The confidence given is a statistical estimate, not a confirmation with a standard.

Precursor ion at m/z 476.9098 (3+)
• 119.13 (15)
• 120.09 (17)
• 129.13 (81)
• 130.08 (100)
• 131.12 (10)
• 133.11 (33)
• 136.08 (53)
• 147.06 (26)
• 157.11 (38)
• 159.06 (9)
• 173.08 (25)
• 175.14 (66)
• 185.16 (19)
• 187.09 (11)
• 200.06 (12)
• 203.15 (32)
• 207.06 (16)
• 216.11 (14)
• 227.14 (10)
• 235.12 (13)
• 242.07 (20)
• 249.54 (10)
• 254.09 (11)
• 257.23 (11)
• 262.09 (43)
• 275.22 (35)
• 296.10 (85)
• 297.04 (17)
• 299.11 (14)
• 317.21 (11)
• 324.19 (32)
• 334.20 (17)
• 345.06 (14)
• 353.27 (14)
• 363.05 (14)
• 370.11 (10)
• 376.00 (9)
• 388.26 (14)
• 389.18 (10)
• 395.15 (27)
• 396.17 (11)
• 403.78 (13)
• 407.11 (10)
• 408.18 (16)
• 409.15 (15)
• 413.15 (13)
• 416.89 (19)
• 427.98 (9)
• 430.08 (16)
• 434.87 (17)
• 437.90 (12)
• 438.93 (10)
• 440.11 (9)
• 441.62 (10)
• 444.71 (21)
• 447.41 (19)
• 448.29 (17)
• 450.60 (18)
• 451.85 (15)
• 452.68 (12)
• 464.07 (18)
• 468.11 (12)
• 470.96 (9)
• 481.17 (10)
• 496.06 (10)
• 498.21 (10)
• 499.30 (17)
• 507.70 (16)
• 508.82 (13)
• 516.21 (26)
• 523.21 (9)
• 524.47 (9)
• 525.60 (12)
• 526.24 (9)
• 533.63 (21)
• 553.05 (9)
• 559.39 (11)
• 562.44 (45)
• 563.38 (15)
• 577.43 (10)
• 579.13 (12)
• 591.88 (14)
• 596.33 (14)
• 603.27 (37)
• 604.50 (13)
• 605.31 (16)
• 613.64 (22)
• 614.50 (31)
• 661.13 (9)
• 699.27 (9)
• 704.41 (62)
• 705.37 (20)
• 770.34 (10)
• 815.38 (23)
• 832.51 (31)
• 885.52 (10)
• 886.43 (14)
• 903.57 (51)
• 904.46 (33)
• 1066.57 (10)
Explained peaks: y1 +K at 147.06; y2 +K at 275.22; y3 +I at 388.26; y4 +Q at 516.21; y5 +S at 603.27; y6 +T at 704.41; y7 +Q at 832.51; y7(2+) at 416.89; y8 +A at 903.57; y9 +Y at 1066.57; b2 +TT at 203.15; b4 +C(cam)Y at 526.24; y1-H2O at 129.13; y2-H2O at 257.23; a2 at 175.14; b3 or b6(2+) at 363.05; Y immonium at 136.08; y6 13C at 705.37; y8 13C at 904.46
Sequence: TTC(cam)YAQTSQIKK
Match probability: 0.99
Formula: C60H101N17O21S; Theoretical neutral mass: 1427.7079 Da; Share of listed intensity explained: 31%; Backbone bonds with an ion: 10 of 11; Stretches of unproven order: none

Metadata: The origin of the sample is Plasmodium berghei anka. Conditions of this sample: strain: ANKA. Expect fragment mass errors of up to 0.5 m/z.